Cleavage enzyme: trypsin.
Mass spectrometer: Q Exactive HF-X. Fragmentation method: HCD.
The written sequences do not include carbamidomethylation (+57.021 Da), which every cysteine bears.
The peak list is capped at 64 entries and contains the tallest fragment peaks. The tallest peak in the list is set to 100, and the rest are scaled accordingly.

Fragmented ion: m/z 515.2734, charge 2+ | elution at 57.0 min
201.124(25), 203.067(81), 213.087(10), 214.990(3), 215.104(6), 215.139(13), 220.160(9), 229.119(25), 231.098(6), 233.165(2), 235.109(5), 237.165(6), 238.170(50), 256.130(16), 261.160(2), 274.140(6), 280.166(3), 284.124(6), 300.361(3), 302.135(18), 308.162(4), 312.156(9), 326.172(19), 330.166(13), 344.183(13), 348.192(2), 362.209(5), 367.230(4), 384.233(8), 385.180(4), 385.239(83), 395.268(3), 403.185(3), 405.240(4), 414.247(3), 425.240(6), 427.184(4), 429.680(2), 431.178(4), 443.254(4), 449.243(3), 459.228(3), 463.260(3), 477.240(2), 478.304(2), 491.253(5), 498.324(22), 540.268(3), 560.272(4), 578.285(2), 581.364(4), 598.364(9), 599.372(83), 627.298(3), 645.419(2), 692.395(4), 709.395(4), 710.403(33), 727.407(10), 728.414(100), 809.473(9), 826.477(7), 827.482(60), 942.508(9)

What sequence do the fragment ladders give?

Precursor neutral mass is 1028.532 Da (m/z 515.2734, charge state 2+).

Start at 19.018 (water plus a proton) and follow the y series from the C-terminus:
y 238.170: +219.152 = a gap, not read here
y 385.239: +147.069 = F
y 498.324: +113.085 = L/I
y 599.372: +101.048 = T
y 728.414: +129.042 = E
y 827.482: +99.068 = V
y 942.508: +115.026 = D
Whole peptide (MH+) minus the last y ion: 87.03 = S

b fragments, read from the N-terminus, starting with one proton (1.007):
b2 203.067: +202.060 = a mass that would fit A + M, or D + S
b3 302.135: +99.068 = V
b4 431.178: +129.043 = E

Reading, N- to C-terminus: SDVETLF{219.152} (unresolved stretches are given as masses). Each L may be isoleucine.

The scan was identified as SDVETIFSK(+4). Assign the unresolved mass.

219.152: SK(+4), 219.152 by calculation
Whole peptide: calculated 1028.533 Da, measured 1028.532.

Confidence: confident, 99%
Assignments: int(VE-CO) at 201.124, b2 at 203.067, int(ET-H2O) at 213.087, int(DV) at 215.104, int(TI) at 215.139, y2-H2O at 220.160, int(VE) at 229.119, int(ET) at 231.098, int(IF-CO) at 233.165, int(FS) at 235.109, y2 at 238.170, int(IF) at 261.160, a3 at 274.140, b3-H2O at 284.124, b3 at 302.135, int(VET-H2O) at 312.156, int(ETI-H2O) at 326.172, int(VET) at 330.166, int(ETI) at 344.183, int(IFS) at 348.192, int(TIF) at 362.209, y3-H2O at 367.230, y3 at 385.239, a4 at 403.185, y7-H2O²⁺ at 405.240, y7²⁺ at 414.247, b4 at 431.178, int(VETI) at 443.254, int(TIFS) at 449.243, int(ETIF) at 491.253, y4 at 498.324, y5-H2O at 581.364, y5 at 599.372, b6-H2O at 627.298, y6-H2O at 710.403, y6 at 728.414, y7-H2O at 809.473, y7 at 827.482, y8 at 942.508